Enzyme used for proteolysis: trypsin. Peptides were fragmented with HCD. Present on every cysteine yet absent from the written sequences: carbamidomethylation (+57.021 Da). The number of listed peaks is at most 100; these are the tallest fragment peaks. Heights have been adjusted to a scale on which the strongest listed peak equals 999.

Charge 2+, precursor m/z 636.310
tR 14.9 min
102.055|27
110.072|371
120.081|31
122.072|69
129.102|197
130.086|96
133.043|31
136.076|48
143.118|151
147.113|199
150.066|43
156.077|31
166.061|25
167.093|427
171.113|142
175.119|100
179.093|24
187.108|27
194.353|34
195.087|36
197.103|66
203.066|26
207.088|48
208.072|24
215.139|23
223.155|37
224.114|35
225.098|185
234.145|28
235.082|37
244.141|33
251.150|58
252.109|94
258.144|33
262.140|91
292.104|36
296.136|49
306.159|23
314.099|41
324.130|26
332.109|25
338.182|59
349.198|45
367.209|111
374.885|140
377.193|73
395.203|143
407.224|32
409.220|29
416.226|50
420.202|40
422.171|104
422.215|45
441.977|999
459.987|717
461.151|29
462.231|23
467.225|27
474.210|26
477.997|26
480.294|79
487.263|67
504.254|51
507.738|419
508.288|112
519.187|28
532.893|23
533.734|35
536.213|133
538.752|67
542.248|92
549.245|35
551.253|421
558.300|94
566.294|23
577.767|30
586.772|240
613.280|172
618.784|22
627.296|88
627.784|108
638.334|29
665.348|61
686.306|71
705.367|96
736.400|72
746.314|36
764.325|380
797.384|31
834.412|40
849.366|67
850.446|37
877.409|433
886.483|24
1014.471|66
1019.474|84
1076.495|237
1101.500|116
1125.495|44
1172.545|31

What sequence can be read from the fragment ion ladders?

Given a precursor m/z of 636.310 and a charge of 2+, the neutral mass equals 1270.605 Da.

y ladder, starting at 19.018 for water plus a proton, read from the C-terminus:
y1 147.113: +128.095 = K
y2 262.140: +115.027 = D
y3 422.171: +160.031 = C(+57.02)
y4 536.213: +114.042 = N
y6 764.325: +228.112 = a gap (could be D + L/I, or E + V, or M + P, in either order)
y7 877.409: +113.084 = L/I
y8 1014.471: +137.062 = H
y9 1101.500: +87.029 = S
y10 1172.545: +71.045 = A
Difference between MH+ and the last y ion: 99.07 = V

b series (read from the N-terminus; start 1.007, a proton):
b2 171.113: +170.106 = a gap (could be A + V, or G + L/I, in either order)
b3 258.144: +87.031 = S
b4 395.203: +137.059 = H
b5 508.288: +113.085 = L/I
b7 736.400: +228.112 = a gap (could be D + L/I, or E + V, or M + P, in either order)
b8 850.446: +114.046 = N
b10 1125.495: +275.049 = a gap (could be C(+57.02) + D, in either order)
Step from the final b ion to the whole peptide (MH+ - H2O): 128.11 = K

What the steps support is VASHL<gap 228.112>NCDK; they leave the rest open. Each L may be isoleucine.

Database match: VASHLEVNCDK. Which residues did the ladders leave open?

The gap of 228.112 is EV, calculated 228.111.
Calculated mass 1270.598 Da; observed 1270.605 Da.

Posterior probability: 0.99
Ion assignments:
immonium E 102.06
immonium H 110.07
y1-H2O 129.10
y1-NH3 130.09
immonium C(cam) 133.04
a2 143.12
y1 147.11
b2 171.11
internal SH-CO 197.10
internal SH-H2O 207.09
internal HL-CO 223.16
internal SH 225.10
internal HL 251.15
b3 258.14
y2 262.14
internal ASH 296.14
internal SHL 338.18
a4 367.21
b4-H2O 377.19
b4 395.20
internal ASHL 409.22
y3 422.17
internal SHLE 467.23
a5 480.29
y8 2+ 507.74
b5 508.29
y4-NH3 519.19
y4 536.21
y9-H2O 2+ 542.25
y9 2+ 551.25
y10-H2O 2+ 577.77
y10 2+ 586.77
parent-H2O 2+ 627.30
b7 736.40
y6-H2O 746.31
y6 764.33
b8 850.45
y7 877.41
y8 1014.47
y9 1101.50
b10 1125.50
y10 1172.55